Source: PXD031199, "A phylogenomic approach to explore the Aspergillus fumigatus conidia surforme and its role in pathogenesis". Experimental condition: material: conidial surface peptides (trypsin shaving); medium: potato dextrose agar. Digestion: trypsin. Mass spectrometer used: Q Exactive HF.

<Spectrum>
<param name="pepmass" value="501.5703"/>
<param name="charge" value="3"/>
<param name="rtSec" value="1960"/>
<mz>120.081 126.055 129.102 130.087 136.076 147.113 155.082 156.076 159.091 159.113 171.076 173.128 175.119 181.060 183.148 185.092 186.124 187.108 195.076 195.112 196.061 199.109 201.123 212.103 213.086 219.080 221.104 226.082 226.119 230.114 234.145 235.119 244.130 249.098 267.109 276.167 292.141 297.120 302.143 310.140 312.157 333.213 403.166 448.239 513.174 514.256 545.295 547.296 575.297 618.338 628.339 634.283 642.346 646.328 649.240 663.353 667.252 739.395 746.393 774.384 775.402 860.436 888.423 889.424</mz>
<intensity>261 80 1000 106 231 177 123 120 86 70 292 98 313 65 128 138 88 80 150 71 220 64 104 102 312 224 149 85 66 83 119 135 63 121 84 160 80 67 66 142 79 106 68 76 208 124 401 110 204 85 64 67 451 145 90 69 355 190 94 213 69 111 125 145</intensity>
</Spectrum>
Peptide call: DMEHPGPPPPDVSK
Certainty: high
Runners-up: none in contention
Elemental formula: C65H99N17O22S | Theoretical neutral mass: 1501.6871 Da | Mass error: +1.3 ppm | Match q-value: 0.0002 | Precursor neutral mass: 1501.689 Da
Annotation:
147.113: y1
234.145: y2
333.213: y3
448.239: y4
545.295: y5
642.346: y6
739.395: y7
513.174: b4
667.252: b6
129.102: y1-H2O
130.087: y1-NH3
649.240: b6-H2O
219.080: a2
292.141: int. HPG
310.140: int. PPD
312.157: int. PDV